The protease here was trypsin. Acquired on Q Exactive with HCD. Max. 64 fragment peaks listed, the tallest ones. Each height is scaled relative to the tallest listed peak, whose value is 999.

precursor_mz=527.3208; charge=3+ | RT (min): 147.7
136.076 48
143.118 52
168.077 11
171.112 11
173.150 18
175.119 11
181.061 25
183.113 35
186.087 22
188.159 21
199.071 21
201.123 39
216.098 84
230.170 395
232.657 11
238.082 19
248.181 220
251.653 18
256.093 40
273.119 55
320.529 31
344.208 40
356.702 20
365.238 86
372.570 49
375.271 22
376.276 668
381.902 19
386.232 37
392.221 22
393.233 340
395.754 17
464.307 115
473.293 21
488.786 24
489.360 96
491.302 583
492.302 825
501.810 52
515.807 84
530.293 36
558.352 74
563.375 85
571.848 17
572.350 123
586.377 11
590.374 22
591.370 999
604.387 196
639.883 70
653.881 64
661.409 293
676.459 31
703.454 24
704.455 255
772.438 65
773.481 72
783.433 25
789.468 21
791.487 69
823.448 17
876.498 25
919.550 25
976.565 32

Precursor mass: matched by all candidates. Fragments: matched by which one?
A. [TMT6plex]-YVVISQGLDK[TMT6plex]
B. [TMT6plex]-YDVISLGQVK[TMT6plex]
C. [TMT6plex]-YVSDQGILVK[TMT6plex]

[TMT6plex]-YVVISQGLDK[TMT6plex], choice A.

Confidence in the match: 99%
Peaks accounted for: 136.076 is Y immonium; 143.118 is GL-CO internal; 171.112 is GL internal; 183.113 is IS-H2O internal; 186.087 is QG internal; 201.123 is IS internal; 216.098 is SQ internal; 230.170 is tag ion; 273.119 is SQG internal; 365.238 is a1; 376.276 is y1; 386.232 is y5-H2O^2; 393.233 is b1; 464.307 is a2; 473.293 is y2-H2O; 491.302 is y2; 492.302 is b2; 563.375 is a3; 586.377 is y3-H2O; 591.370 is b3; 604.387 is y3; 661.409 is y4; 676.459 is a4; 704.455 is b4; 772.438 is y5-NH3; 773.481 is b5-H2O; 789.468 is y5; 791.487 is b5; 876.498 is y6; 919.550 is b6; 976.565 is b7